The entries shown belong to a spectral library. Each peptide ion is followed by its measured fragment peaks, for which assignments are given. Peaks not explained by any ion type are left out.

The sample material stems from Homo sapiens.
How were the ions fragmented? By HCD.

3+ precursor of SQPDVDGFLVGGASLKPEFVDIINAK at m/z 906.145
120.081 10% <immonium F>
129.102 30% <y1-H2O>
147.113 10% <y1>
185.092 15% <PD-CO internal>
198.087 7% <b2-H2O>
199.071 19% <b2-NH3>
213.087 42% <PD internal>
216.098 100% <b2>
218.150 7% <y2>
312.155 22% <PDV internal>
320.125 7% <DGF internal>
332.193 16% <y3>
427.182 27% <PDVD internal>
433.207 7% <DGFL internal>
445.278 10% <y4>
558.361 14% <y5>
573.315 7% <y10(2+)>
631.269 10% <PDVDGF internal>
829.958 22% <y16(2+)>
834.449 40% <y24(3+)>
879.496 15% <y17(2+)>
936.038 15% <y18(2+)>
1038.082 20% <y20(2+)>
1095.594 21% <y21(2+)>
1145.130 12% <y22(2+)>
1145.623 50% <y10>
1202.648 8% <y23(2+)>
1251.176 52% <y24(2+)>
1658.917 7% <y16>
Confidence: 99%

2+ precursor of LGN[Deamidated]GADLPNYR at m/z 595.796
86.097 100% <immonium L/I>
136.076 7% <immonium Y>
143.119 11% <a2>
145.062 10% <GN[Deamidated]-CO internal>
171.113 16% <b2>
173.056 15% <GN[Deamidated] internal>
175.120 12% <y1>
244.093 9% <N[Deamidated]GA internal>
301.116 5% <GN[Deamidated]GA internal>
359.122 9% <N[Deamidated]GAD internal>
511.212 4% <b6-H2O>
532.252 7% <y4-NH3>
549.280 81% <y4>
662.365 45% <y5>
777.392 33% <y6>
848.429 12% <y7>
905.452 15% <y8>
1020.478 16% <y9>
1077.500 31% <y10>
Confidence: 99%

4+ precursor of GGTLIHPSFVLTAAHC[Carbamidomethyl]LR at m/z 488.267
110.072 100% <immonium H>
120.081 43% <immonium F>
175.119 16% <y1>
185.092 15% <PS internal>
187.144 27% <TL-CO internal>
197.129 12% <TL-H2O internal>
215.140 12% <TL internal>
223.156 16% <IH-CO internal>
235.119 13% <HP internal>
251.150 33% <IH internal>
293.150 39% <y4(2+)>
314.150 15% <PSF-H2O internal>
328.669 18% <y5(2+)>
332.161 23% <PSF internal>
364.188 13% <y6(2+)>
364.234 16% <LIH internal>
414.711 33% <y7(2+)>
431.231 16% <PSFV internal>
448.233 41% <y3>
457.911 16% <y12(3+)>
471.253 27% <y8(2+)>
503.598 14% <y13(3+)>
520.788 14% <y9(2+)>
585.292 61% <y4>
594.322 23% <y10(2+)>
637.836 23% <y11(2+)>
656.329 55% <y5>
686.363 42% <y12(2+)>
727.366 64% <y6>
828.414 83% <y7>
941.498 62% <y8>
1040.566 14% <y9>
Confidence: 99%